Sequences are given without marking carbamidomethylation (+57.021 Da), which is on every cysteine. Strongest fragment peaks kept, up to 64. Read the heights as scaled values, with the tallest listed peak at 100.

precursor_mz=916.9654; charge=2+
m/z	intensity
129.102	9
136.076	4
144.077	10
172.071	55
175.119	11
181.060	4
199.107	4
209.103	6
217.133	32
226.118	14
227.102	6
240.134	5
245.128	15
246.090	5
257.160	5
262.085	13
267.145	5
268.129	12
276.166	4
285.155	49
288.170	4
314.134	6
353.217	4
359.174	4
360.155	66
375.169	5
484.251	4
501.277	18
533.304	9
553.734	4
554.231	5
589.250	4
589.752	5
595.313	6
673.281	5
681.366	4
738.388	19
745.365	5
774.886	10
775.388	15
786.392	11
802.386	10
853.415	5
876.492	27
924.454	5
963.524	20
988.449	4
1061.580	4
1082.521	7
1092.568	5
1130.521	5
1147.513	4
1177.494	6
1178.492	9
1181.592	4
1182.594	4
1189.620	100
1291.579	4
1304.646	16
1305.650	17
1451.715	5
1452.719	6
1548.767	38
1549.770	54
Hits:
- NGIPFDPESPFVTSGIR (99%)
Modified residues: none | Molecular formula: C83H125N21O26 | Calculated monoisotopic mass: 1831.9105 Da | Cleavages seen: 10 of 16 | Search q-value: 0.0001 | Protein: Serine hydroxymethyltransferase (glyA, A3DEB1) | Residues: 344-360 | Order not fixed by the main ion series: N1-G2, P10-V12, T13-I16
Explained peaks:
ion	m/z
y11	1189.62
internal PFD	360.16
b2	172.07
y14 isotope	1549.77
b3	285.16
y14	1548.77
internal PF-CO	217.13
y8	876.49
y9	963.52
y12 isotope	1305.65
y12	1304.65
y14^2+ isotope	775.39
internal PF	245.13
b3-NH3	268.13
y1	175.12
a2	144.08
y14^2+	774.89
y5	533.30
y13 isotope	1452.72
y11^2+	595.31
internal PE	227.10
internal PES	314.13
a3	257.16
b3-H2O	267.15
y13	1451.72
y10	1092.57
internal PFDPES	673.28
internal PE-CO	199.11

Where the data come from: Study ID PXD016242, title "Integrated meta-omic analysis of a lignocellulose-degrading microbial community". Sample details: organism: SEM1b microbial consortium (Ruminiclostridium thermocellum, Coprothermobacter proteolyticus, Methanothermobacter thermautotrophicus and others); material: cells from culture; medium: spruce cellulose medium; time: 18 h. Cleaved with trypsin. MS2 spectra: HCD, acquired on Q Exactive.